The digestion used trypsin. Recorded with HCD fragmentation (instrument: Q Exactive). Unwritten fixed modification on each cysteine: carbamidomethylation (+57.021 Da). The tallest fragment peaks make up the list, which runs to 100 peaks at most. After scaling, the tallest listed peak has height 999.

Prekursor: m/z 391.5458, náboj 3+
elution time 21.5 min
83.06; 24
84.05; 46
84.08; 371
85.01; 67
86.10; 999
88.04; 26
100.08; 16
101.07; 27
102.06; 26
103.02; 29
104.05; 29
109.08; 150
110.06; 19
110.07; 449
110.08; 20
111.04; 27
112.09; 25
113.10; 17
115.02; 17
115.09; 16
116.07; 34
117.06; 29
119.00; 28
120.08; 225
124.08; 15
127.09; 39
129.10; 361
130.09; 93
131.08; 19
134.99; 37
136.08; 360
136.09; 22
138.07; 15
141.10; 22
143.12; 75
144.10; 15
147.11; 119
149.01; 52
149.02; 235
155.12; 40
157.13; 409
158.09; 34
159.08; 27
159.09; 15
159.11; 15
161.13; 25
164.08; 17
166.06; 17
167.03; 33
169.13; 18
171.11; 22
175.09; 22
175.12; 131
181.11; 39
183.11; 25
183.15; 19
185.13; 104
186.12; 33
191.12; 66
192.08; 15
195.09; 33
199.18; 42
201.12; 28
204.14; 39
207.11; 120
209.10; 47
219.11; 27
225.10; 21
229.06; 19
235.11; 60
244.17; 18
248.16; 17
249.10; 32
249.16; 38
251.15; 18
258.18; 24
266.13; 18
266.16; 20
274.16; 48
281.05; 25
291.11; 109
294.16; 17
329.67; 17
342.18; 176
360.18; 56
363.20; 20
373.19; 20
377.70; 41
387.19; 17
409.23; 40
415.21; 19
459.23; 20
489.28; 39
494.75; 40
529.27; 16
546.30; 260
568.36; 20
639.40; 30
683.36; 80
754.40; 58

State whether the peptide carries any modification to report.
None to report.

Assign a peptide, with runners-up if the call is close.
{"ALAYAHGVGGTR": "99%"}

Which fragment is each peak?
175.12 y1 | 489.28 y5 | 546.30 y6 | 683.36 y7 | 342.18 y7^2 | 754.40 y8 | 377.70 y8^2 | 459.23 y9^2 | 494.75 y10^2 | 185.13 b2 | 158.09 y1-NH3 | 373.19 y4-NH3 | 157.13 a2 | 131.08 internal GT-CO | 159.08 internal GT | 181.11 internal AH-CO | 195.09 internal HG | 207.11 internal AY-CO | 209.10 internal AH | 235.11 internal AY | 266.13 internal AHG | 294.16 internal HGV | 86.10 imm L/I | 110.07 imm H | 112.09 imm R-NH3 | 136.08 imm Y

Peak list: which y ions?
y1, y5, y6, y7, y8, y9 and y10.

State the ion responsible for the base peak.
What appears at m/z 86.10 is imm L/I, namely the immonium ion of leucine or isoleucine.

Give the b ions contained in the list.
b2.

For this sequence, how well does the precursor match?
Computed m/z 391.5439, giving +4.9 ppm error.